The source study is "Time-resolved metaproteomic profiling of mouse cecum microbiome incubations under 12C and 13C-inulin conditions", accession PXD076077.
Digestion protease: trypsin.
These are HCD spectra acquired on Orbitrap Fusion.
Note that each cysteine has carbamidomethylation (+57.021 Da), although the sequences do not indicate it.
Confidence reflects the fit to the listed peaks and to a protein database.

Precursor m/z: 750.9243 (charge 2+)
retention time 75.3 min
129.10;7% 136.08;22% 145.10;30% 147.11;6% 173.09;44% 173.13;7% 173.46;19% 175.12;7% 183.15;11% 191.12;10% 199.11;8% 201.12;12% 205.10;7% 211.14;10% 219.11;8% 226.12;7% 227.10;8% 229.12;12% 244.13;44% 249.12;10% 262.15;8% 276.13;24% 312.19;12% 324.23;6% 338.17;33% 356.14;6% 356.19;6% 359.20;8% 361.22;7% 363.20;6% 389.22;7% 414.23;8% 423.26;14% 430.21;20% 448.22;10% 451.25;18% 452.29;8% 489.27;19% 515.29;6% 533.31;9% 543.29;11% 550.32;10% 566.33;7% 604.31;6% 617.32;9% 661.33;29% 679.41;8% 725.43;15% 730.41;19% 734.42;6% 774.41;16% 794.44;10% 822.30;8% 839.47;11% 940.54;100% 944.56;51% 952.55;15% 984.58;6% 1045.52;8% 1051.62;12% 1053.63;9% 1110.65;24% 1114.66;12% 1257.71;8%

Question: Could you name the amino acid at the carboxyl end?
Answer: Lysine, i.e. K.

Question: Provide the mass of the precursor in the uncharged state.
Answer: The value is 1499.834 Da, the product of (m/z − 1.00728) and 2.

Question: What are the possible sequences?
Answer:
1) TAAFGLPILQNLDK (almost certain)

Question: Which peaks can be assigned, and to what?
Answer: 129.10 = y1-H2O | 145.10 = a2 | 147.11 = y1 | 173.09 = b2 | 226.12 = b3-H2O | 244.13 = b3 | 276.13 = AFG internal | 324.23 = LPI internal | 356.19 = LQN internal | 389.22 = AFGL internal | 430.21 = b5-H2O | 448.22 = b5 | 452.29 = PILQ internal | 543.29 = b6-H2O | 566.33 = PILQN internal | 617.32 = y5 | 679.41 = PILQNL internal | 730.41 = y6 | 940.54 = y8 | 1053.63 = y9 | 1110.65 = y10 | 1257.71 = y11

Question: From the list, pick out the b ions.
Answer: b2, b3 and b5.

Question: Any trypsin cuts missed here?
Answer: There are none.